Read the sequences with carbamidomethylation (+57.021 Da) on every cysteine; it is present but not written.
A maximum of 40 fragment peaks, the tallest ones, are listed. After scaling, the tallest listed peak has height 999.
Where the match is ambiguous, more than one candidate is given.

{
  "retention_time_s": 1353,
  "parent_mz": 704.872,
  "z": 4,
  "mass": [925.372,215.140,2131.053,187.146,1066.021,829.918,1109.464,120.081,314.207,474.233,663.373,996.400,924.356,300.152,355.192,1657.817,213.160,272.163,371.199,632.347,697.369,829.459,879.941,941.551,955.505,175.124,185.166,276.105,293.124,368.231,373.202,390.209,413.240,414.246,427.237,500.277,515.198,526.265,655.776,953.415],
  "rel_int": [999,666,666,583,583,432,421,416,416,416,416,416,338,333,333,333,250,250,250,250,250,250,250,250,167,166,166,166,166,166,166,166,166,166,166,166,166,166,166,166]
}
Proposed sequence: TIVLTSAPGAFTPTCTEQHVPGYLKK (uncertain, 60%)
Peak labels: 941.551 is y8 | 1657.817 is y14 | 879.941 is y15²⁺ | 2131.053 is y19 | 1066.021 is y19²⁺ | 215.140 is b2 | 314.207 is b3 | 187.146 is a2 | 300.152 is internal-TPT | 474.233 is internal-PGAFT | 120.081 is imm. F

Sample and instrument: The sample: organism: Schwanniomyces etchellsii; strain: CECT 11406; material: yeast cells. Digestion enzyme: trypsin. Mass spectrometer used: TripleTOF 6600+.